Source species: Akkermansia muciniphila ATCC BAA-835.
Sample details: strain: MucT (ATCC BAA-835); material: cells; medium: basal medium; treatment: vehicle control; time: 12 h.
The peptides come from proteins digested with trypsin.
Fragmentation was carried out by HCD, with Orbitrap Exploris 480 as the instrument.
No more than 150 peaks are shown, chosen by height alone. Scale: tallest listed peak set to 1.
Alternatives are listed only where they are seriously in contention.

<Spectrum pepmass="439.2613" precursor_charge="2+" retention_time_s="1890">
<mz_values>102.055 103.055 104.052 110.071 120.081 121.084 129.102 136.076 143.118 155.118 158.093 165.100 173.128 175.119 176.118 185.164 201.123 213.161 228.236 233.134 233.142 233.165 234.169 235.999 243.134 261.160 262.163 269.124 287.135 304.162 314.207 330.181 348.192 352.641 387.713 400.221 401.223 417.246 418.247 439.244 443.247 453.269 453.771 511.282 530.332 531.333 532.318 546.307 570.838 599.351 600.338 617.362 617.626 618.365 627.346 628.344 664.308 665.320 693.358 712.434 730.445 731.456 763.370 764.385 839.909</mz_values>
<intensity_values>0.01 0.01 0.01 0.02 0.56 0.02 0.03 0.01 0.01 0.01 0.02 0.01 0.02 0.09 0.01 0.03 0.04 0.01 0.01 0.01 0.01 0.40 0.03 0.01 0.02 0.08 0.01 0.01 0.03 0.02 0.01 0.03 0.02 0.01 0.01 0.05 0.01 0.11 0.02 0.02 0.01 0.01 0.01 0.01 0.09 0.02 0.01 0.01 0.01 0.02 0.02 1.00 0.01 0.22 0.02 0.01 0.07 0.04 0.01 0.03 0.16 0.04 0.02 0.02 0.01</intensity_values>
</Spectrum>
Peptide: FLSILER
Conf.: 0.99
Molecular formula: C41H68N10O11; Theoretical neutral mass: 876.5069 Da; Error: +1.3 ppm; Intensity explained: 86%; Cleavages seen: 6 of 6; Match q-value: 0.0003; From protein: Lipid-A-disaccharide synthase (Amuc_2052, B2UP91); Neutral mass: 876.508 Da; Residues whose order the peaks leave open: none
Marked peaks:
- imm. E, 102.055
- imm. F, 120.081
- imm. F isotope, 121.084
- y1-17, 158.093
- int(LS-28), 173.128
- y1, 175.119
- int(LS), 201.123
- a2, 233.165
- a2 isotope, 234.169
- int(LE), 243.134
- b2, 261.160
- b2 isotope, 262.163
- y2-17, 287.135
- y2, 304.162
- int(LSI), 314.207
- b3-18, 330.181
- b3, 348.192
- y3-17, 400.221
- y3-17 isotope, 401.223
- y3, 417.246
- y3 isotope, 418.247
- y4, 530.332
- y4 isotope, 531.333
- y5-18, 599.351
- y5-17, 600.338
- y5, 617.362
- y5 isotope, 618.365
- y6-18, 712.434
- y6, 730.445